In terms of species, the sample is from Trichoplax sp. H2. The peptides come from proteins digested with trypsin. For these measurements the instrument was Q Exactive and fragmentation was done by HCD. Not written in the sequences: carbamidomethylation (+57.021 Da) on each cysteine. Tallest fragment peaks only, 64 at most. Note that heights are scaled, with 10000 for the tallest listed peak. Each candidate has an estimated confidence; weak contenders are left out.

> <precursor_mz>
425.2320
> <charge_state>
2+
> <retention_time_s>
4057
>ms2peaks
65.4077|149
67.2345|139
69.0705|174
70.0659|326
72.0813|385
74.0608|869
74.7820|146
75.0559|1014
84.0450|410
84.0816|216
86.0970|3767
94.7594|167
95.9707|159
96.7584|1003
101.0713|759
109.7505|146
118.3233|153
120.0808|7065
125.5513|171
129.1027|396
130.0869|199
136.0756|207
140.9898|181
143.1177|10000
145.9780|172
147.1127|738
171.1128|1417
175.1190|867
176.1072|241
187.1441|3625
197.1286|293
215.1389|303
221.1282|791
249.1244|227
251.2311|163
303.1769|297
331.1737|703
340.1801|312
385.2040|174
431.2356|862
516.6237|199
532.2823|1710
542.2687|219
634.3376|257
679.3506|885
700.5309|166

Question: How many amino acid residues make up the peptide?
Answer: The peptide has 7 residues.

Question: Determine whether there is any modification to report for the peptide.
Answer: Nope.

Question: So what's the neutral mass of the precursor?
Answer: 848.449 Da, the result of (m/z minus 1.00728) times 2.

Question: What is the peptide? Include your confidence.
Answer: GIFTQQR (confidence 0.98)

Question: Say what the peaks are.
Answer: y1 (175.1190), y2 (303.1769), y3 (431.2356), y4 (532.2823), y5 (679.3506), y5++ (340.1801), b2 (171.1128), y5-H2O++ (331.1737), a2 (143.1177), int(FT-CO) (221.1282), int(FT) (249.1244), imm T (74.0608), imm Q-NH3 (84.0450), imm L/I (86.0970), imm Q (101.0713), imm F (120.0808)

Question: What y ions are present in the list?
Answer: y1, y2, y3, y4 and y5.